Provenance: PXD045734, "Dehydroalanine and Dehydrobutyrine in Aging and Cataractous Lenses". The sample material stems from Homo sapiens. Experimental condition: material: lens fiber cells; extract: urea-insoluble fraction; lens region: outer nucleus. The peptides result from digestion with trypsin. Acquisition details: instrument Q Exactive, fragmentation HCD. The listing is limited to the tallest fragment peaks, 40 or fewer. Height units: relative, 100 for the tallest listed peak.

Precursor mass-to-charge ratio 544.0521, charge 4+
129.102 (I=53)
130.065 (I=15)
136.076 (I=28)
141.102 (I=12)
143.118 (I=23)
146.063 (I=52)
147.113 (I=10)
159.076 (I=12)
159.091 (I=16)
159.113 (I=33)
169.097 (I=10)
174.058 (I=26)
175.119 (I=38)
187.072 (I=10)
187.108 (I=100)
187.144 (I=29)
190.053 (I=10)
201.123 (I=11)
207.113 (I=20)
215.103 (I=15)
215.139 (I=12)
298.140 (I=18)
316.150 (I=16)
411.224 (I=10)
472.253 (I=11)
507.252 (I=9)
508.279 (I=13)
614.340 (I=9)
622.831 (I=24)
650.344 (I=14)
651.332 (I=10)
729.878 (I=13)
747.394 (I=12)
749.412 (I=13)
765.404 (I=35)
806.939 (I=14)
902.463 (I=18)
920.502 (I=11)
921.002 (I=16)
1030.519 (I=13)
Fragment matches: 129.10 y1-18; 147.11 y1; 207.11 a2; 622.83 b10^2+; 806.94 y13^2+; 920.50 y15^2+; 921.00 y15^2+ isotope
Sequences that fit:
* FSVNLDVKH(+57.02)FSPEELKVK - 0.15
* FSVNLDVK(+57.02)HFSPEELKVK - 0.10
* FSVNLDVKHFSPEELK(+57.02)VK - 0.05
* another sequence or form - 0.70
These differ only in where the modification sits.